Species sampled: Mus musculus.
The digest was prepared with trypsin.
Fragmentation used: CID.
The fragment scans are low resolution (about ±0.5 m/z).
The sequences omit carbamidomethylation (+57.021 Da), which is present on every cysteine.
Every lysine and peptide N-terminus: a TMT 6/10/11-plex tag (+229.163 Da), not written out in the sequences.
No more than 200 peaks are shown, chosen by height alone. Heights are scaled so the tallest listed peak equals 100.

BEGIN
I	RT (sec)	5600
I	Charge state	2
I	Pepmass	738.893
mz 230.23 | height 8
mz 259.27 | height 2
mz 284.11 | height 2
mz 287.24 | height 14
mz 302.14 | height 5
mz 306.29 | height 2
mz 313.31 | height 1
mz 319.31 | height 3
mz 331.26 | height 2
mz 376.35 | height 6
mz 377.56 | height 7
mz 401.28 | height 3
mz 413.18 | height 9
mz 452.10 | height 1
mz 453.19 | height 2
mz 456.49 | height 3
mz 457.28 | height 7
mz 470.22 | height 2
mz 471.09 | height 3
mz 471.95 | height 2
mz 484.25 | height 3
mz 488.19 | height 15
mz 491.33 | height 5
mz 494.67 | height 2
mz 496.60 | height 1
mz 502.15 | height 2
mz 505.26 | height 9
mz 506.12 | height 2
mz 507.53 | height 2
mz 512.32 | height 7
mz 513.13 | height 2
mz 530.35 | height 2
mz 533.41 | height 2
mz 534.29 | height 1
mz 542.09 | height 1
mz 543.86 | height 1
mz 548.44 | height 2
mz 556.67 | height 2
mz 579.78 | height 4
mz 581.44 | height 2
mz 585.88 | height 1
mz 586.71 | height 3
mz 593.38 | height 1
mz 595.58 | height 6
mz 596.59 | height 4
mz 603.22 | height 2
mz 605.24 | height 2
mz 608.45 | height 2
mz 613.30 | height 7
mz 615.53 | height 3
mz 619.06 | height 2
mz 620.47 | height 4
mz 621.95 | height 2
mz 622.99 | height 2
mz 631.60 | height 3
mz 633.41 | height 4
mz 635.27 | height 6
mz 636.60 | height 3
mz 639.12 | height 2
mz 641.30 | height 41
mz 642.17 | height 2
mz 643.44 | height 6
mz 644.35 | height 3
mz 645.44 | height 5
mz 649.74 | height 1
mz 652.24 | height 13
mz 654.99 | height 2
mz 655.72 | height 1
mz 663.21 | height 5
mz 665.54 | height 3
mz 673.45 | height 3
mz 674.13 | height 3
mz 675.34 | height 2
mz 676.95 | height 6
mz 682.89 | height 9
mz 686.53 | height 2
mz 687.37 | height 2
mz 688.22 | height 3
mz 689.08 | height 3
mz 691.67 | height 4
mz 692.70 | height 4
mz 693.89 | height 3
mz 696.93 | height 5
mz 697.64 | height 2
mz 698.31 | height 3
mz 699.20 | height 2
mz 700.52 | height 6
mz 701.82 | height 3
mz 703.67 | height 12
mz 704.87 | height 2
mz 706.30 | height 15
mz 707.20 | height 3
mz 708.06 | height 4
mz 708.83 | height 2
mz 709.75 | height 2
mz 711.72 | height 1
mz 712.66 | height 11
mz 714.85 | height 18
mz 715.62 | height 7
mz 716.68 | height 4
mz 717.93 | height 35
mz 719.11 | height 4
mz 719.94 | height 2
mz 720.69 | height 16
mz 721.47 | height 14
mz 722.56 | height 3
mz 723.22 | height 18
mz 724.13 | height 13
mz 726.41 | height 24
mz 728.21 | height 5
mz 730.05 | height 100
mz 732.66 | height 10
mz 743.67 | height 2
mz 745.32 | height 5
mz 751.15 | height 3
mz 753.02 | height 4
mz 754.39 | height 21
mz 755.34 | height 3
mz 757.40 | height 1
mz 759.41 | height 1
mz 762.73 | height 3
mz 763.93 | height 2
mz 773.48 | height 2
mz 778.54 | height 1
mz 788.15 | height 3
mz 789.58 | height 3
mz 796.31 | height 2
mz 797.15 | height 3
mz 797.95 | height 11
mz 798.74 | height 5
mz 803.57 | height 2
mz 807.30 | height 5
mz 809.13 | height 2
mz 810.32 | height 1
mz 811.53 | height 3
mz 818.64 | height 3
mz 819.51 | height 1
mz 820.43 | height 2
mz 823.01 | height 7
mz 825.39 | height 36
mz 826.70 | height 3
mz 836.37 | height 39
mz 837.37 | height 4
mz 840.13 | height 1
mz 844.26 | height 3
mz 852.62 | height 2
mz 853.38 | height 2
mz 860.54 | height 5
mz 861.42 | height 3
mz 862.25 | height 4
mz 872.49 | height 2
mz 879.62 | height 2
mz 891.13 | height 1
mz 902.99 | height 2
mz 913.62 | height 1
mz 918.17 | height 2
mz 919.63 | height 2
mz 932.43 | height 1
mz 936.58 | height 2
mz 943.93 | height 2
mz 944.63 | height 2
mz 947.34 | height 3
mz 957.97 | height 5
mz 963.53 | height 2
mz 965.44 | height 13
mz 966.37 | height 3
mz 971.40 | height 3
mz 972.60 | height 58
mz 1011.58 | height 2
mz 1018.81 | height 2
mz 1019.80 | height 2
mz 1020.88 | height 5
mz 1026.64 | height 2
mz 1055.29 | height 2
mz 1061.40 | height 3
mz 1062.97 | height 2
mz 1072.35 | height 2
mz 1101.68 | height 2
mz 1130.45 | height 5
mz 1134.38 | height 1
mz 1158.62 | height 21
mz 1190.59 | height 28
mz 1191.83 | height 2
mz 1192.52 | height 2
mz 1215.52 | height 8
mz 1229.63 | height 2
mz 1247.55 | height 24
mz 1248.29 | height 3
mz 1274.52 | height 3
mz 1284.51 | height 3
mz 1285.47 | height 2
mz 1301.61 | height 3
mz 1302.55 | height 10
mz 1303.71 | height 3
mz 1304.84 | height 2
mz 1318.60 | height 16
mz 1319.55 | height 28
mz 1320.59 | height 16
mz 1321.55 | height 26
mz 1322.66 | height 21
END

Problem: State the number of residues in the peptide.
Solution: 11 residues in total.

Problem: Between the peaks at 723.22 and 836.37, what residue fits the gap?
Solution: Between the peaks lies a gap of 113.15, matching leucine or isoleucine (L/I), for which the residue mass is 113.08.

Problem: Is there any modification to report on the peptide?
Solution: The answer is no.

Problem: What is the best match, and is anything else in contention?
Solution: GPQEIAFWGSR (confidence 0.99)

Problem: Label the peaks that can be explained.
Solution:
730.05	precursor-H2O++
972.60	b_7
641.30	b_4
836.37	y_7
825.39	b_6
1190.59	y_10
726.41	a_5
754.39	b_5
1158.62	b_8
723.22	y_6
706.30	y_6-NH3
488.19	y_4-NH3
287.24	b_1
965.44	y_8
652.24	y_5
1302.55	b_10
505.26	y_4
1215.52	b_9
512.32	b_3
613.30	a_4
635.27	y_5-NH3
302.14	y_3-NH3
837.37	y_7 13C
1303.71	b_10 13C
755.34	b_5 13C
707.20	y_6-NH3 13C
484.25	a_3
966.37	y_8 13C
506.12	y_4 13C
513.13	b_3 13C
642.17	b_4 13C

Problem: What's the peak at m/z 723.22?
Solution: The ion at m/z 723.22 is y_6, corresponding to the last 6 residues (AFWGSR), charge 1+.

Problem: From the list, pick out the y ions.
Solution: y4, y5, y6, y7, y8 and y10.